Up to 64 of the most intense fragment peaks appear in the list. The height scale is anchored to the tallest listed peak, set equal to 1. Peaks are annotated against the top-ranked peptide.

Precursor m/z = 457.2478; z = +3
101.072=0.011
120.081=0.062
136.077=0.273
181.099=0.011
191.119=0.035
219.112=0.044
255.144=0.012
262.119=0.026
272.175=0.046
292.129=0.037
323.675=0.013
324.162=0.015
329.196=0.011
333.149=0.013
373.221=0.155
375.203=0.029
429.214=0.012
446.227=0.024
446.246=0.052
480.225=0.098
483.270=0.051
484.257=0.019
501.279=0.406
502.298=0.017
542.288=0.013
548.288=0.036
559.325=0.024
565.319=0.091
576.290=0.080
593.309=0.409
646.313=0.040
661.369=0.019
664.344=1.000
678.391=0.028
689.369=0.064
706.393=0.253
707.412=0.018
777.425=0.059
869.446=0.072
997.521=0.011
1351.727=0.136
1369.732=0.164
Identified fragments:
y2 272.18
y3 373.22
y4 501.28
y5 664.34
y6 777.43
b2 219.11
b4 480.23
b5 593.31
b6 706.39
b7 869.45
b8 997.52
y2-17 255.14
y4-18 483.27
y4-17 484.26
y5-18^2+ 323.68
y5-17^2+ 324.16
b5-17 576.29
b6-17 689.37
a2 191.12
prec 1369.73
FN internal 262.12
YQ internal 292.13
FNL internal 375.20
immonium Q 101.07
immonium F 120.08
immonium Y 136.08
First choice: FAFNLLYQTPR - almost certain
Mods: none
Theoretical neutral mass: 1368.7190 Da
Matched intensity: 86%
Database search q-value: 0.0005
Observed mass: 1368.722 Da

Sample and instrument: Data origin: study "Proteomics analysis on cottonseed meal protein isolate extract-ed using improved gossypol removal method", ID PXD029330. Species sampled: Gossypium hirsutum. Sample conditions: material: cottonseed meal protein isolate; treatment: gossypol removal (phosphoric acid in ethanol). Proteolysis: trypsin. Measurements were performed with TripleTOF 6600 as the instrument.